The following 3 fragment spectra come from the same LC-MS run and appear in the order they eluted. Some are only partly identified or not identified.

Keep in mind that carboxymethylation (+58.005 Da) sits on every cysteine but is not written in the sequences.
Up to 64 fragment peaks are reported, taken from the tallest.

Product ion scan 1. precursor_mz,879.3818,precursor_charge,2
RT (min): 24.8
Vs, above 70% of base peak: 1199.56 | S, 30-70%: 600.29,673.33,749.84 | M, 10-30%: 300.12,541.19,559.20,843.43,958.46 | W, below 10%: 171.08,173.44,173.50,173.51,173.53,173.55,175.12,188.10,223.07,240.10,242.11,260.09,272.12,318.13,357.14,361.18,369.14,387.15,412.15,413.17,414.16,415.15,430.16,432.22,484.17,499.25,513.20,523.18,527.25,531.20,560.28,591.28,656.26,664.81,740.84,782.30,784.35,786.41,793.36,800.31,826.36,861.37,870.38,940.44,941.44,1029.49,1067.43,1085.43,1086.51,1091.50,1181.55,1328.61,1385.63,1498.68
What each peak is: none
Sequence: not identified

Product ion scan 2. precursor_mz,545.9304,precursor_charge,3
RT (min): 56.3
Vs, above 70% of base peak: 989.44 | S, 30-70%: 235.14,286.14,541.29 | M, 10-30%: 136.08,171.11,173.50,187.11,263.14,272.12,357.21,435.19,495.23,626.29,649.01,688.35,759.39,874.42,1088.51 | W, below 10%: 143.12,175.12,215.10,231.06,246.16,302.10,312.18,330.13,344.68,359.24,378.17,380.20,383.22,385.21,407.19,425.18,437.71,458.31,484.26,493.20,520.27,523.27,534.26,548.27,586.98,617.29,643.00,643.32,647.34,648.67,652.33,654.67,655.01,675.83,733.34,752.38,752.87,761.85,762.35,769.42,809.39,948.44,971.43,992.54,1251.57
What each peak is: none
Sequence: unidentified

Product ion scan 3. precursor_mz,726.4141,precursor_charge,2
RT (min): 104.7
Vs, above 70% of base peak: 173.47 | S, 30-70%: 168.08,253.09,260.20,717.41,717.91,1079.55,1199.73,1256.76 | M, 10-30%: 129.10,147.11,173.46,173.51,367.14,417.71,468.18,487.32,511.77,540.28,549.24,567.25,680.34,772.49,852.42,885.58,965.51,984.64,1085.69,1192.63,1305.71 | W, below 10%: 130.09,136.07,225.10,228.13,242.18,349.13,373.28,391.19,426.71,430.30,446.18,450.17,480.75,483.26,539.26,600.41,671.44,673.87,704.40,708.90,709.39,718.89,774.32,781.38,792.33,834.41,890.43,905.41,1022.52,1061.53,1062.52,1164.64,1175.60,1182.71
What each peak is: none
Sequence: no peptide assigned

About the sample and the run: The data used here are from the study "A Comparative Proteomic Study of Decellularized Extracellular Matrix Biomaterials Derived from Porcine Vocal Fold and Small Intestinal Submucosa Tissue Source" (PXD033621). Sample from Sus scrofa. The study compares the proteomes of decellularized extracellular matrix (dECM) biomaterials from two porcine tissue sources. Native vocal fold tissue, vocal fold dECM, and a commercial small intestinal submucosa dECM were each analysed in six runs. The sample: material: vocal fold; treatment: native (not decellularized). Protease used: trypsin. The measurements were made on Orbitrap Fusion.